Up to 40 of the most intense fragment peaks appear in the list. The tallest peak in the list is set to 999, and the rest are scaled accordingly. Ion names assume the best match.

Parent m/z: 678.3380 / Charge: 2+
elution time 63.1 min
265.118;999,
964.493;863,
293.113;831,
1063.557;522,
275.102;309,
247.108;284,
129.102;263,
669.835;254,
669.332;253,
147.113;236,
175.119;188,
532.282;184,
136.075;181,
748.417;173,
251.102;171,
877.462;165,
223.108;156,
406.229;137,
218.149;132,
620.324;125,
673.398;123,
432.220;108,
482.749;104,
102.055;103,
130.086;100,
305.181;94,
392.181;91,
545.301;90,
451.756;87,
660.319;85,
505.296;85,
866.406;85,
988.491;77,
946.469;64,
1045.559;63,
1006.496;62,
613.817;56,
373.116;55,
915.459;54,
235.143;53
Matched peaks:
- a2, 265.118
- y9, 964.493
- b2, 293.113
- y10, 1063.557
- b2-H2O, 275.102
- y1-H2O, 129.102
- precursor-H2O++ isotope, 669.835
- precursor-H2O++, 669.332
- y1, 147.113
- y10++, 532.282
- Y immonium, 136.075
- y7, 748.417
- y8, 877.462
- y4, 406.229
- y2, 218.149
- y6, 620.324
- y9++, 482.749
- a1, 102.055
- y1-NH3, 130.086
- y3, 305.181
- b3, 392.181
- y5, 505.296
- y10-H2O, 1045.559
- y11++, 613.817
Proposed peptide: [+42.0106]-SYVSEKDVTSAK, 99%
PTMs: acetylation on the N-terminus | Chemical formula: C58H94N14O23 | Theoretical neutral mass: 1354.6616 Da | Error: -0.1 ppm | Backbone bonds with an ion: 11 of 11 | Source protein: Leucine-rich PPR motif-containing protein, mitochondrial (LRPPRC, P42704) | Residues the ladder does not order: none

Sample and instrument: Species sampled: Homo sapiens. The study builds a mass spectrometry based draft of the human proteome from many human tissues, body fluids and cell lines, with the aim of detecting as many proteins as possible, including 'missing proteins'. These runs appear to be the adopted collection in which each sample was split into about 24 fractions, each measured separately. Digestion protease: trypsin. MS/MS fragmentation: HCD.